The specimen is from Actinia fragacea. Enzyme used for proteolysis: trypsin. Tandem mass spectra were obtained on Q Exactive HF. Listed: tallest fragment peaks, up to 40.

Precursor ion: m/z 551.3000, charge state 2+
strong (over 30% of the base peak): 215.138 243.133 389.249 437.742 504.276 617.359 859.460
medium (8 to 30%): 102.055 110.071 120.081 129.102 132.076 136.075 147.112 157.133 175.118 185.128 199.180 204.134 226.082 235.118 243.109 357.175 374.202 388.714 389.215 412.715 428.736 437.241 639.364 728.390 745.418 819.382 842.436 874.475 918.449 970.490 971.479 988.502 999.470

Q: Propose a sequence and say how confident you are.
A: LENQIDTLR
Assignment confidence: 99%

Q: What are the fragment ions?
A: E immonium (102.055), y(1)+ (175.118), a(2)+ (215.138), internal NQ (243.109), b(2)+ (243.133), b(3)+ (357.175), y(3)+ (389.249), y(4)+ (504.276), y(5)+ (617.359), y(6)-NH3+ (728.390), y(6)+ (745.418), y(7)-NH3+ (842.436), y(7)+ (859.460), y(8)-H2O+ (970.490), y(8)-NH3+ (971.479), y(8)+ (988.502)

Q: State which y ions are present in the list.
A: y1, y3, y4, y5, y6, y7 and y8.

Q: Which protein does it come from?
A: Major antigen-like (LOC116302485, A0A6P8ILG1, Actinia tenebrosa), residues 953 to 961.

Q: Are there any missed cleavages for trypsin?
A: Missed cleavages: none.

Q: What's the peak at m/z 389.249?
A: The peak at m/z 389.249 is the ion y(3)+, which here means the last 3 residues (TLR), charge 1+.